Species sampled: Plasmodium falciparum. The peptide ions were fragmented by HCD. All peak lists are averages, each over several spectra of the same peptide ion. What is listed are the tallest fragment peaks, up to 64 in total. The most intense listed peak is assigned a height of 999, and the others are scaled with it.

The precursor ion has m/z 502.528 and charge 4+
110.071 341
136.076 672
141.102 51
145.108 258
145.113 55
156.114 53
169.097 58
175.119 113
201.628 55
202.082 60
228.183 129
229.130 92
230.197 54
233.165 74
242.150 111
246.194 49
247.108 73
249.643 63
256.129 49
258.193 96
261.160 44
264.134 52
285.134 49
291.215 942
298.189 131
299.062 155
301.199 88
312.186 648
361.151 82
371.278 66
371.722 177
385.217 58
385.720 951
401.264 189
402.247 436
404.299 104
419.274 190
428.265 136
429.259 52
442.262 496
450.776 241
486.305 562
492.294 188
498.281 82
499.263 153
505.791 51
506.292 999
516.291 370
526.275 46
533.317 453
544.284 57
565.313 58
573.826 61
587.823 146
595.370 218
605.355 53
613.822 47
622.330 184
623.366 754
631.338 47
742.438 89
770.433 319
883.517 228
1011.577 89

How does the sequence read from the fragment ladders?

Charge 4+ and m/z 502.528 put the neutral mass of the precursor at 2006.083 Da.

y series, C-terminal end first, starting from the mass of water plus a proton (19.018):
y1 291.215: +272.197 = K(+144.10)
y2 419.274: +128.059 = Q
y3 533.317: +114.043 = N
Gap between the last y ion and the whole peptide (MH+): 1473.77 = a gap, left open

b series (read from the N-terminus; start 1.007, a proton):
b1 258.193: +257.186 = L/I with the terminal +144.10
b2 371.278: +113.085 = L/I
b3 486.305: +115.027 = D
b4 623.366: +137.061 = H
b5 770.433: +147.067 = F
b6 883.517: +113.084 = L/I
b7 1011.577: +128.060 = Q

Given the precursor mass, the b ion at 1011.577 and the y ion at 533.317 break bonds that are 463.20 apart: a gap, left open

So far the sequence reads [iTRAQ4plex]-LLDHFLQ(463.20 Da)NQK[iTRAQ4plex], with masses in place of the unread parts. L = Leu or Ile.

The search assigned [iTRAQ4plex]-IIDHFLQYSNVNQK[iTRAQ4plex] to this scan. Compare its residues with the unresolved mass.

463.20 = YSNV (calculated 463.207)
Calculated mass 2006.083 Da; observed 2006.083 Da.

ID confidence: 99%
Peak identities: {"H immonium": 110.071, "Y immonium": 136.076, "tag ion": 145.108, "y(2)-NH3^2+": 201.628, "internal-SN": 202.082, "a(1)": 230.197, "internal-FL-CO": 233.165, "internal-LQ": 242.150, "b(1)": 258.193, "internal-FL": 261.160, "internal-HF": 285.134, "y(1)": 291.215, "b(4)^2+": 312.186, "b(2)": 371.278, "b(5)^2+": 385.720, "y(2)-H2O": 401.264, "y(2)-NH3": 402.247, "y(2)": 419.274, "b(6)^2+": 442.262, "b(3)": 486.305, "b(7)^2+": 506.292, "y(3)-NH3": 516.291, "internal-HFLQ": 526.275, "y(3)": 533.317, "b(8)^2+": 587.823, "a(4)": 595.370, "b(4)-H2O": 605.355, "b(9)-H2O^2+": 622.330, "b(4)": 623.366, "b(9)^2+": 631.338, "a(5)": 742.438, "b(5)": 770.433, "b(6)": 883.517, "b(7)": 1011.577}